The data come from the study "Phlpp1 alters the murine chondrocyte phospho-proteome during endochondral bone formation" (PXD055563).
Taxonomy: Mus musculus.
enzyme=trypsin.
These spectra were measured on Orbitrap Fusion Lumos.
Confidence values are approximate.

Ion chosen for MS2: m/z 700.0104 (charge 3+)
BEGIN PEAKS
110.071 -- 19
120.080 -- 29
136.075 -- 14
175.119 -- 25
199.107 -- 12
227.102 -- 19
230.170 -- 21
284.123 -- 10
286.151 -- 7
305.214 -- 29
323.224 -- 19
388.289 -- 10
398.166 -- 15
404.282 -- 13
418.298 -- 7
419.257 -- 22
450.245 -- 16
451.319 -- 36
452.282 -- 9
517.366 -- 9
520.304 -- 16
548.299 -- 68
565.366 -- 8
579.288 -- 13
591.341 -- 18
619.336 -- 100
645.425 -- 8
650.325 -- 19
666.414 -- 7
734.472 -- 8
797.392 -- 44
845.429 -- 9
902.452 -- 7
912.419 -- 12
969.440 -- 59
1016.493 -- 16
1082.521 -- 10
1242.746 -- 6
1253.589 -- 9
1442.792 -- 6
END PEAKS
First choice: [TMTpro]-NEAPEGNLGDFAEFQR
Posterior probability: 99%
Calculated monoisotopic mass: 2097.0088 Da | Share of listed intensity explained: 74% | Bonds covered: 13 of 15 | Taxon: Mus musculus | Stretches of unproven order: P4-E5, F14-Q15
What each peak is:
mz,ion
619.336,b3
548.299,b2
969.440,y8
797.392,y6
120.080,imm. F
305.214,tag ion
175.119,y1
419.257,b1
227.102,internal-PE
650.325,y5
591.341,a3
1016.493,b7
520.304,a2
450.245,y3
398.166,internal-PEGN
579.288,y4
199.107,internal-PE-CO
912.419,y7
284.123,internal-PEG
1082.521,y9
845.429,b5
1253.589,y11
902.452,b6
286.151,y2-NH3